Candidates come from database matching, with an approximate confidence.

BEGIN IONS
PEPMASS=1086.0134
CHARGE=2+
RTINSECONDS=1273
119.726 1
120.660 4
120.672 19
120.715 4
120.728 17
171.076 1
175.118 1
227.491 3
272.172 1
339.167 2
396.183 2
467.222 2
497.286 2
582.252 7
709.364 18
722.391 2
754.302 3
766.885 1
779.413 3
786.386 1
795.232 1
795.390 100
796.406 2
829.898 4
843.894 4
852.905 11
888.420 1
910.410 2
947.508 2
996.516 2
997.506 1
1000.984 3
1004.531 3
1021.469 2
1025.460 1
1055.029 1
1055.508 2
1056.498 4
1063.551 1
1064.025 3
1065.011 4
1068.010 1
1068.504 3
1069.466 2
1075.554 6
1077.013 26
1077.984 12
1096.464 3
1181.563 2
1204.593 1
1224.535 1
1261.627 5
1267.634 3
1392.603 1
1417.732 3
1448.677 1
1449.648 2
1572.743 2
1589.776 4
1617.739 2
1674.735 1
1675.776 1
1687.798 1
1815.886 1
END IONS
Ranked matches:
1) GSPPRNNFSDLGQPANAGPPR, carrying a sodium ion in place of a proton (+21.982 Da) at an undetermined site, uncertain
Neutral mass: 2170.012 Da
Explained peaks: y1 175.118, y2 272.172, y5 497.286, y8 779.413, y14 1448.677, b4 339.167, b13 1392.603, b16 1674.735, y16-H2O(2+) 829.898, precursor-H2O(2+) 1077.013

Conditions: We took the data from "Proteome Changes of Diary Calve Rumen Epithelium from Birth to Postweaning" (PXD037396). Species: Bos taurus. Sample conditions: strain: Holstein; material: rumen epithelium. The protease used was trypsin. These are HCD spectra acquired on Q Exactive HF.